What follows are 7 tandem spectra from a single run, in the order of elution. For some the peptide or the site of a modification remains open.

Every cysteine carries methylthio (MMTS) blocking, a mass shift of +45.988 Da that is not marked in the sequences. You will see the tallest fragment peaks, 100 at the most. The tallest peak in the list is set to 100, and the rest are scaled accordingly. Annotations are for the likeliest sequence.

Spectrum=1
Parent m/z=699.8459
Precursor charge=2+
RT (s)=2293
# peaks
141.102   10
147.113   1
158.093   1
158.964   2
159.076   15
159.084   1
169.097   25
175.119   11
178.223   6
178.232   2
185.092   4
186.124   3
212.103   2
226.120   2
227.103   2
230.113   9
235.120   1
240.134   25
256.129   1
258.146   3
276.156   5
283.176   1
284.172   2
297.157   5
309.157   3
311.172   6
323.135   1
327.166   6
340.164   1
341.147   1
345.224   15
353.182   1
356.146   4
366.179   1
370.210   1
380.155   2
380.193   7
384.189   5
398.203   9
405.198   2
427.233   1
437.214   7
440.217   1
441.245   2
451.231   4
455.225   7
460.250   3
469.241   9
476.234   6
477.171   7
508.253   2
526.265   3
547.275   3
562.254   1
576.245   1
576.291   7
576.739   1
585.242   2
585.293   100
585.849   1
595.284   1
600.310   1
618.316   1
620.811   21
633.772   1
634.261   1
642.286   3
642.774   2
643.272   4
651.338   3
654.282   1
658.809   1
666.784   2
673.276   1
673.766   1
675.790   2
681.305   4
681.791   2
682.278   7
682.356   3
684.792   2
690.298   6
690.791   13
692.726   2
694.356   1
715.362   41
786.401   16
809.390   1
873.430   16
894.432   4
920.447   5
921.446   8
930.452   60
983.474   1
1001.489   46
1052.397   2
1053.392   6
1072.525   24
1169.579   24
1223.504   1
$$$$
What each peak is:
| m/z | ion |
|---|---|
| 585.29 | y13^2 |
| 930.45 | y10 |
| 1001.49 | y11 |
| 715.36 | y7 |
| 169.10 | int(AP) |
| 240.13 | int(AAP) |
| 1169.58 | y13 |
| 1072.53 | y12 |
| 620.81 | y14^2 |
| 786.40 | y8 |
| 873.43 | y9 |
| 159.08 | b2 |
| 141.10 | int(AP-28) |
| 230.11 | b3 |
| 398.20 | b5 |
| 469.24 | b6 |
| 576.29 | y13-18^2 |
| 380.19 | b5-18 |
| 455.23 | int(PAAGSA) |
| 437.21 | y9^2 |
| 327.17 | b4 |
| 311.17 | int(AAPA) |
| 476.23 | y4 |
| 384.19 | int(PAAGS) |
| 297.16 | int(PAAG) |
| 276.16 | y2 |
| 451.23 | b6-18 |
| 309.16 | b4-18 |
| 526.27 | b7 |
| 258.15 | y2-18 |
| 547.28 | y5 |
| 441.25 | a6 |
| 508.25 | b7-18 |
| 212.10 | b3-18 |
| 405.20 | y3 |
| 370.21 | a5 |
| 440.22 | int(PAAAE) |
| 983.47 | y11-18 |
| 595.28 | b8-18 |
| 147.11 | y1 |
| 256.13 | int(SAP) |
Rank 1: SAAPAAGSAPAAAEEK - 99%
Formula: C58H95N17O23
Theoretical neutral mass: 1397.6787 Da
Cleavages seen: 13 of 15

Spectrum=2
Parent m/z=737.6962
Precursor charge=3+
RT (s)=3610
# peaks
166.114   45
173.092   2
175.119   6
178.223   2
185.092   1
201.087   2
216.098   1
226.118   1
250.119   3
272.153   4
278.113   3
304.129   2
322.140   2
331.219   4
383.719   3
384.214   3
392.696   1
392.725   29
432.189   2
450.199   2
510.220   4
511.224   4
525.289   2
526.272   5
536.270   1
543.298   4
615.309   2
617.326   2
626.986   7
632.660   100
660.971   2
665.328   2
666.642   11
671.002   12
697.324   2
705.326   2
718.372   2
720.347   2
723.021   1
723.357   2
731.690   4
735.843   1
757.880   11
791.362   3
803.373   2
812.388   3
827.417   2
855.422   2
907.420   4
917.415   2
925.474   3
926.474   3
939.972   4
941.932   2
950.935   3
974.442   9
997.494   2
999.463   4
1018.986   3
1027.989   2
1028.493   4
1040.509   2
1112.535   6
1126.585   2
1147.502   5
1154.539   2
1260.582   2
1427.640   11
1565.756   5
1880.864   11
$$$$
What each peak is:
| m/z | ion |
|---|---|
| 632.66 | y17^3 |
| 166.11 | y2^2 |
| 392.73 | y6^2 |
| 671.00 | y18^3 |
| 1880.86 | b18 |
| 1427.64 | b14 |
| 757.88 | y14^2 |
| 175.12 | y1 |
| 526.27 | y4-17 |
| 731.69 | parent-18^3 |
| 331.22 | y2 |
| 939.97 | y17-17^2 |
| 543.30 | y4 |
| 272.15 | y4^2 |
| 1018.99 | b19^2 |
| 384.21 | y6-17^2 |
| 383.72 | y6-18^2 |
| 201.09 | b2 |
| 173.09 | a2 |
| 1040.51 | y9-17 |
| 697.32 | b6 |
| 1154.54 | b11 |
| 827.42 | y15-17^2 |
| 997.49 | y18-17^2 |
| 525.29 | y4-18 |
| 185.09 | int(PS) |
| 226.12 | int(PQ) |
Rank 1: AEDPQRPSSSVGTDQLPDRR - 90%
Formula: C89H147N31O35
Theoretical neutral mass: 2210.0676 Da
Cleavages seen: 8 of 19
Source protein: Probable helicase senataxin (Setx, A2AKX3)

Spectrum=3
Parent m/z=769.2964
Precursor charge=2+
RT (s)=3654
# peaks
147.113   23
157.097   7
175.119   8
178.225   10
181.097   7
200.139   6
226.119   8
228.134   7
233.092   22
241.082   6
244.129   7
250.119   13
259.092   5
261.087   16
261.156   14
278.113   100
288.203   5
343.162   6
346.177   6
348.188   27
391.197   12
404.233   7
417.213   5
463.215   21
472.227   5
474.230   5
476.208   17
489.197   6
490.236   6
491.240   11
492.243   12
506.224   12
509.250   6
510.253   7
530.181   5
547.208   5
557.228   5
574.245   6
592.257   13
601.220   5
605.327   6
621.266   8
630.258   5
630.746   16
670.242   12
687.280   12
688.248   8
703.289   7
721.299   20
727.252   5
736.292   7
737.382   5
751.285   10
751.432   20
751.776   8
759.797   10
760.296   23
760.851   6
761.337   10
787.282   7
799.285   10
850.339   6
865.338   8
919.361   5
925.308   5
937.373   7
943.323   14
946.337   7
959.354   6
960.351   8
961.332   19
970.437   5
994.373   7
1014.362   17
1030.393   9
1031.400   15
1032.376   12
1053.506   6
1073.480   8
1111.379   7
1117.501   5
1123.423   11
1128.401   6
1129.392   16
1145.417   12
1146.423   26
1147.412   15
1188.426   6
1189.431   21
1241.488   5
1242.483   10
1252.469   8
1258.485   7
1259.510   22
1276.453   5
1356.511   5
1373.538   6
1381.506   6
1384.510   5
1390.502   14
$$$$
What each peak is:
| m/z | ion |
|---|---|
| 278.11 | b2 |
| 348.19 | y3 |
| 760.30 | parent-18^2 |
| 147.11 | y1 |
| 463.22 | y4 |
| 721.30 | y6 |
| 261.09 | b2-17 |
| 1129.39 | y10-18 |
| 630.75 | y11^2 |
| 261.16 | y2 |
| 250.12 | a2 |
| 592.26 | y5 |
| 670.24 | b6-18 |
| 391.20 | b3 |
| 799.29 | b7-18 |
| 688.25 | b6 |
| 703.29 | y6-18 |
| 244.13 | y2-17 |
| 946.34 | b8 |
| 937.37 | y8 |
| 574.25 | y5-18 |
| 850.34 | y7 |
| 1356.51 | y12-18 |
| 530.18 | b4 |
| 919.36 | y8-18 |
| 601.22 | b5 |
Rank 1: YNLDASEEEDSNK + an aluminium ion in place of three protons (+23.958 Da) (site open) - 90%
Source protein: Zinc finger Ran-binding domain-containing protein 2 (Zranb2, Q9R020)

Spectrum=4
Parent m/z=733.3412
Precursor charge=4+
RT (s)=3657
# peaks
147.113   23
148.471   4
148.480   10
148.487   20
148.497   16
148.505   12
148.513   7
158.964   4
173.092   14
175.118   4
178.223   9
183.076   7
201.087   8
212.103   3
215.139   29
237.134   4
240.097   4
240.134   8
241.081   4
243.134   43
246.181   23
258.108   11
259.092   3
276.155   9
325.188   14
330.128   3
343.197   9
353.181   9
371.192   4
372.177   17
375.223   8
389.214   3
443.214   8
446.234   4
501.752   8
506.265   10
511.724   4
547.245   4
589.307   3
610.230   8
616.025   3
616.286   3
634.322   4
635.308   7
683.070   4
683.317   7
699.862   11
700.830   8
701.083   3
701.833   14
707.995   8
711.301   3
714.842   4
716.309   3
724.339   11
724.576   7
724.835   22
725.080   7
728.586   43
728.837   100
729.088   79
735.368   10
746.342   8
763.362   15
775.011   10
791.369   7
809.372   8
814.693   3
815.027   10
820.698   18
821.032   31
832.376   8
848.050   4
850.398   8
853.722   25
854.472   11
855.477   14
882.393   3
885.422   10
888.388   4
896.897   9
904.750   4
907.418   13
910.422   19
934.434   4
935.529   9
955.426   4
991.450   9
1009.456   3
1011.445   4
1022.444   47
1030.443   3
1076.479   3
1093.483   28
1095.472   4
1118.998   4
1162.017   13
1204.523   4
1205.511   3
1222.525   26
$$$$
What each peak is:
| m/z | ion |
|---|---|
| 728.84 | parent-17^4 |
| 729.09 | parent-17^4+i |
| 728.59 | parent-18^4 |
| 821.03 | y20^3+i |
| 853.72 | y21^3 |
| 246.18 | y2 |
| 147.11 | y1 |
| 910.42 | y23^3 |
| 820.70 | y20^3 |
| 763.36 | y6 |
| 173.09 | a2 |
| 1162.02 | y19^2 |
| 258.11 | b3 |
| 506.27 | y4 |
| 775.01 | y19^3 |
| 343.20 | a4 |
| 353.18 | b4-18 |
| 991.45 | b10-18 |
| 896.90 | y14^2 |
| 700.83 | y24^4 |
| 746.34 | y6-17 |
| 201.09 | b2 |
| 375.22 | y3 |
| 501.75 | y8-17^2 |
| 809.37 | b8 |
| 832.38 | y13^2 |
| 791.37 | b8-18 |
| 635.31 | y5 |
| 183.08 | b2-18 |
| 683.32 | y23^4+i |
| 683.07 | y23^4 |
| 371.19 | b4 |
| 888.39 | y14-17^2 |
| 240.10 | b3-18 |
| 446.23 | y7^2 |
| 882.39 | b16-18^2 |
| 1009.46 | b10 |
| 701.08 | y24^4+i |
| 589.31 | b6-18 |
Rank 1: EAGIVHSDAEKEQEEEEQKQEMEVK at M+1 - 99%
Formula: C120H193N33O50S
Theoretical neutral mass: 2928.3295 Da
Cleavages seen: 17 of 24
Source protein: Pinin (Pnn, O35691)

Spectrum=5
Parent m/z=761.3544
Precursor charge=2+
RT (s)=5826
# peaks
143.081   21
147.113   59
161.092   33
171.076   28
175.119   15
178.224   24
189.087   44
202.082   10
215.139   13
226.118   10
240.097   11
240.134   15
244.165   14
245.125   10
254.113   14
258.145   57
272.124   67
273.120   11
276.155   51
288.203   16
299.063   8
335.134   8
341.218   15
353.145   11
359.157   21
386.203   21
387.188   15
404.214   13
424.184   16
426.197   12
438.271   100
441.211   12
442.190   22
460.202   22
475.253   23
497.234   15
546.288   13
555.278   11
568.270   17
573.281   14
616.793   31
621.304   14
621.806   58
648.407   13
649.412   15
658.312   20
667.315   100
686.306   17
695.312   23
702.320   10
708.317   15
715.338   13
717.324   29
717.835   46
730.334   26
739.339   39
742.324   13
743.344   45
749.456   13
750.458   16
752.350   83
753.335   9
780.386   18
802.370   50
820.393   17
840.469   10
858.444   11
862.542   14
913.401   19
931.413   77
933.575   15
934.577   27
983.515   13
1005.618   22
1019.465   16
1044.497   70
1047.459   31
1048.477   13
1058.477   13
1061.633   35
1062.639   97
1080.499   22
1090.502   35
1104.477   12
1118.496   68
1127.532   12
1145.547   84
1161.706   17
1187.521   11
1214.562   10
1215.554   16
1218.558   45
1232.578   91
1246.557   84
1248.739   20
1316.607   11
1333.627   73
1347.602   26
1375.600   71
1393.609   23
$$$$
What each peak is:
| m/z | ion |
|---|---|
| 667.32 | y12^2 |
| 1232.58 | y11 |
| 1145.55 | y10 |
| 1246.56 | b12 |
| 752.35 | parent-18^2 |
| 931.41 | y8 |
| 1333.63 | y12 |
| 1375.60 | b13 |
| 1044.50 | y9 |
| 1118.50 | b11 |
| 272.12 | b3-18 |
| 147.11 | y1 |
| 258.15 | y2-18 |
| 276.16 | y2 |
| 717.84 | y13^2 |
| 1218.56 | a12 |
| 189.09 | b2 |
| 1090.50 | a11 |
| 161.09 | a2 |
| 616.79 | y11^2 |
| 1047.46 | b10 |
| 171.08 | b2-18 |
| 1347.60 | a13 |
| 475.25 | y4 |
| 460.20 | b5-18 |
| 143.08 | int(AA) |
| 386.20 | y3-18 |
| 359.16 | b4-18 |
| 658.31 | y12-18^2 |
| 913.40 | y8-18 |
| 780.39 | y7 |
| 1019.47 | a10 |
| 1215.55 | y11-17 |
| 387.19 | y3-17 |
| 573.28 | y10^2 |
| 215.14 | int(TI) |
| 742.32 | b7 |
| 404.21 | y3 |
| 546.29 | y5 |
| 1127.53 | y10-18 |
| 1316.61 | y12-17 |
| 1214.56 | y11-18 |
Rank 1: STTSTIESFAAQEK plus a sodium ion in place of a proton (+21.982 Da), site not determined - 90%
Source protein: Luc7-like protein 3 (Luc7l3, Q5SUF2)

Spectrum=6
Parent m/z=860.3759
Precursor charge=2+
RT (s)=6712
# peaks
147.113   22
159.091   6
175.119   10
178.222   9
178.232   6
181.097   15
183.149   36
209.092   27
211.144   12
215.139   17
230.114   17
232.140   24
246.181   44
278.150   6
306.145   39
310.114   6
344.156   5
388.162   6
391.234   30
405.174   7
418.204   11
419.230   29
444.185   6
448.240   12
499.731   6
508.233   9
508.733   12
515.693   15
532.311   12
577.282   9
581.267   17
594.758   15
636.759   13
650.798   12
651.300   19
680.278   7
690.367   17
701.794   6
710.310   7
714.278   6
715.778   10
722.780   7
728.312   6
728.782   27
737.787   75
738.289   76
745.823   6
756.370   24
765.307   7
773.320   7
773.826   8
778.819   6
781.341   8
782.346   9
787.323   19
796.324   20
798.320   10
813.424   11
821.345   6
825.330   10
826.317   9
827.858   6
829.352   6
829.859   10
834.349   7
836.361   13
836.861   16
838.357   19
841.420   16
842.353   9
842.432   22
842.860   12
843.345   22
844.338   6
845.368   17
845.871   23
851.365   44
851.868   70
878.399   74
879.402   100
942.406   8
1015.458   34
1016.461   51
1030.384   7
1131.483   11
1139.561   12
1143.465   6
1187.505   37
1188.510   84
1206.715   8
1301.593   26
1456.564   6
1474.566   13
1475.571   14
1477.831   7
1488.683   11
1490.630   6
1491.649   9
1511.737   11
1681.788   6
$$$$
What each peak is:
| m/z | ion |
|---|---|
| 851.87 | parent-17^2 |
| 851.37 | parent-18^2 |
| 246.18 | y2 |
| 843.35 | y7 |
| 147.11 | y1 |
| 230.11 | b2 |
| 690.37 | y6 |
| 1475.57 | b14+i |
| 1474.57 | b14 |
| 448.24 | y4 |
| 825.33 | y7-18 |
| 577.28 | y5 |
| 826.32 | y7-17 |
| 942.41 | y8 |
| 1030.38 | b10 |
| 1456.56 | b14-18 |
| 1490.63 | y14 |
| 1143.47 | b11 |
| 745.82 | y14^2 |
Rank 1: TQGSSMSVVDLESDVK with a calcium ion in place of two protons (+37.947 Da); the site is not settled - 75%

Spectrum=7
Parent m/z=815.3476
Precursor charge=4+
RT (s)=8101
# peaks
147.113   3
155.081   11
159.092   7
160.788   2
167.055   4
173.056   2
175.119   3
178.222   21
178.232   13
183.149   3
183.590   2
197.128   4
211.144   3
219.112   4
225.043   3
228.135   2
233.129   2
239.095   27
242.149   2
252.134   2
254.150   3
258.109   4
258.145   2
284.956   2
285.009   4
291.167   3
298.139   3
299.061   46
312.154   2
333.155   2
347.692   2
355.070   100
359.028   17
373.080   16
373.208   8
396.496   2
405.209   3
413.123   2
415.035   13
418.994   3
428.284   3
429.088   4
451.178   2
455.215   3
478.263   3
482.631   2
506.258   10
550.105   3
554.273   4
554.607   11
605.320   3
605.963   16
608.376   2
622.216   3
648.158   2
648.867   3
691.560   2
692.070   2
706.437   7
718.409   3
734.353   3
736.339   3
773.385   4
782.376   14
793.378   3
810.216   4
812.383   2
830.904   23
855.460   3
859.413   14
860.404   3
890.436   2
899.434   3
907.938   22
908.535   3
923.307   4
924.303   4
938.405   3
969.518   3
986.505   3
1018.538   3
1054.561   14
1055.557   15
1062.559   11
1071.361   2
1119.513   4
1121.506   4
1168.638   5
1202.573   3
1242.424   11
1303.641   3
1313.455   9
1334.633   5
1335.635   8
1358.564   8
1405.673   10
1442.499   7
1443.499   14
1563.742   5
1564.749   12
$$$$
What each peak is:
| m/z | ion |
|---|---|
| 830.90 | y15^2 |
| 907.94 | y17^2 |
| 859.41 | y16^2 |
| 782.38 | y14^2 |
| 1443.50 | b12+i |
| 1564.75 | y14+i |
| 554.61 | y15^3+i |
| 1242.42 | b10 |
| 506.26 | y5 |
| 1313.46 | b11 |
| 1442.50 | b12 |
| 1563.74 | y14 |
| 810.22 | b6 |
| 258.11 | int(GAE) |
| 554.27 | y15^3 |
| 924.30 | b7+i |
| 923.31 | b7 |
| 773.39 | y14-18^2 |
| 605.32 | y6 |
| 718.41 | y7 |
| 899.43 | y17-17^2 |
| 1202.57 | y11 |
| 986.51 | y9 |
| 1303.64 | y12 |
| 550.11 | b4 |
| 298.14 | int(AEP) |
| 855.46 | y8 |
| 405.21 | y4 |
| 291.17 | y3 |
| 147.11 | y1 |
| 252.13 | int(PGP) |
Rank 1: CCNHPYLFDGAEPGPPYTTDMHLVTNSGK at M+2 - 99%
Formula: C140H206N36O44S5
Theoretical neutral mass: 3255.3592 Da
Cleavages seen: 19 of 28
Source protein: SWI/SNF-related matrix-associated actin-dependent regulator of chromatin subfamily A member 5 (Smarca5, Q91ZW3)

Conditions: The sample originates from Mus musculus. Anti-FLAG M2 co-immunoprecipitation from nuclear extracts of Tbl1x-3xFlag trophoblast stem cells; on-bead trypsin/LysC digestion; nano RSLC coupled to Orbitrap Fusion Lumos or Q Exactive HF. Conditions of this sample: strain: TSGFP trophoblast stem cell line; material: trophoblast stem cells; genotype: Tbl1x-3xFlag overexpression; treatment: PD0325901; dose: 3 µM; extract: anti-FLAG co-immunoprecipitation of nuclear extract, on-bead digest; method: Orbitrap Fusion Lumos. The proteins underwent trypsin digestion. Ion dissociation was performed by HCD.